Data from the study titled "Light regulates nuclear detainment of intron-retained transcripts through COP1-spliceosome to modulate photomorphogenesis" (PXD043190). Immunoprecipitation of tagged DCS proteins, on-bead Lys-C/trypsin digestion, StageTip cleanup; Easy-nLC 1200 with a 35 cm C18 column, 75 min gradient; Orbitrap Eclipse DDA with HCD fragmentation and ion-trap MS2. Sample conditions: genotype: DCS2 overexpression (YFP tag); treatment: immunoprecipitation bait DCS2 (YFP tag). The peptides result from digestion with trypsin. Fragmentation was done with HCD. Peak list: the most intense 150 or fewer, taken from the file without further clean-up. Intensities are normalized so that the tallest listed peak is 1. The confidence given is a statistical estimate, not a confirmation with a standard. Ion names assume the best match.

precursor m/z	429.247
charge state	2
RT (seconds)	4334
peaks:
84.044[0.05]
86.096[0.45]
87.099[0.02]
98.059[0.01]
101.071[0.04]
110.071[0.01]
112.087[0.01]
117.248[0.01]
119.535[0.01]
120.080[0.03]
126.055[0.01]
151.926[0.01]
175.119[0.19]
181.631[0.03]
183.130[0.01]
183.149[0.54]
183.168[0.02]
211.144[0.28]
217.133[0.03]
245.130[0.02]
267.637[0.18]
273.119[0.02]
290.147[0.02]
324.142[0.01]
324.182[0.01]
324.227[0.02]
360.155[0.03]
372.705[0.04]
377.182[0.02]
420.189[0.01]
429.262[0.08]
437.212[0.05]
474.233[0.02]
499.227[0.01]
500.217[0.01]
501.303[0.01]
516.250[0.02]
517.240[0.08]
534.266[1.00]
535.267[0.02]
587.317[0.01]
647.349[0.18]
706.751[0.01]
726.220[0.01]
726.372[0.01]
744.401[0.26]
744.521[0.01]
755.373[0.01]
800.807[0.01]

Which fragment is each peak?
175.12 -> y1, 290.15 -> y2, 437.21 -> y3, 534.27 -> y4, 267.64 -> y4^2+, 647.35 -> y5, 324.18 -> y5^2+, 744.40 -> y6, 372.71 -> y6^2+, 211.14 -> b2, 324.23 -> b3, 273.12 -> y2-NH3, 420.19 -> y3-NH3, 516.25 -> y4-H2O, 517.24 -> y4-NH3, 183.15 -> a2, 217.13 -> internal PF-CO, 245.13 -> internal PF, 360.16 -> internal PFD, 86.10 -> imm(L/I), 112.09 -> imm(R-NH3), 120.08 -> imm(F), 87.10 -> imm(L/I) 13C, 535.27 -> y4 13C

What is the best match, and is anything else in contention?
IPLPFDR
How sure: near certain, 99%
Other contenders: n/a

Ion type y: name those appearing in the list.
y1, y2, y3, y4, y5 and y6.

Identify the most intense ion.
Peak at m/z 534.266, assigned y4: the last 4 residues (PFDR), charge 1+.

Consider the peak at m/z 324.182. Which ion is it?
Ion y5^2+ is the peak at m/z 324.182: the last 5 residues (LPFDR), charge 2+.